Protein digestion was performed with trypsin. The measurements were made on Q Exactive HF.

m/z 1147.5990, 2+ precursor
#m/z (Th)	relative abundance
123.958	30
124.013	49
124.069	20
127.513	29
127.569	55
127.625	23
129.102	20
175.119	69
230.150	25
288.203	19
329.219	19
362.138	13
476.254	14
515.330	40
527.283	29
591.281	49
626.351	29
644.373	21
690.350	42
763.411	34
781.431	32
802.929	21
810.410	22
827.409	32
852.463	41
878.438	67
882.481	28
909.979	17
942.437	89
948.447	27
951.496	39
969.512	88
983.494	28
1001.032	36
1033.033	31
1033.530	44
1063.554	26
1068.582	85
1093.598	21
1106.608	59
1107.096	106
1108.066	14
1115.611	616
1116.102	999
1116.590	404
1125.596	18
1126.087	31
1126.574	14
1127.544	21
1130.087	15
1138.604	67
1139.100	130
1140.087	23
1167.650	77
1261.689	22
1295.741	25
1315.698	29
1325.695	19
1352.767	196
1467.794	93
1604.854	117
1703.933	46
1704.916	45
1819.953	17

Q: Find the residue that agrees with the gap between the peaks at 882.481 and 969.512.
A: The separation is 87.031, consistent with serine (S) at residue mass 87.032.

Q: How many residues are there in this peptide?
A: 20 residues in total.

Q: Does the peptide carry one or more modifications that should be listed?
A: Yes, report oxidation on M4.

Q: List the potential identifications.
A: TKVM[Oxidation]DVHDGKVVSTHEQVLR
Conf.: very strong, 99%
Other possibilities: -

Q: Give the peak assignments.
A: {"y12": 1352.77, "parent-H2O++ M+1": 1139.10, "y14": 1604.85, "y13": 1467.79, "b8": 942.44, "y8": 969.51, "y9": 1068.58, "y10": 1167.65, "y1": 175.12, "b8-CH4SO": 878.44, "parent-H2O++": 1138.60, "b5": 591.28, "y15": 1703.93, "y18++ M+1": 1033.53, "b6": 690.35, "y15++": 852.46, "y4": 515.33, "y8-H2O": 951.50, "y18-CH4SO++": 1001.03, "b7-CH4SO": 763.41, "b7": 827.41, "y6": 781.43, "y18++": 1033.03, "b6-CH4SO": 626.35, "b5-CH4SO": 527.28, "y17++": 983.49, "y7": 882.48, "b10-CH4SO": 1063.55, "b2": 230.15, "y11": 1295.74, "b12-CH4SO": 1261.69, "b10": 1127.54, "y5": 644.37, "y14++": 802.93, "y2": 288.20, "b12": 1325.70, "b3": 329.22, "y16++": 909.98, "b4": 476.25, "internal VM[Oxidation]D": 362.14}

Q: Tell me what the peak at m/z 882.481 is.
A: At m/z 882.481 the ion is y7, which denotes the last 7 residues (THEQVLR), charge 1+.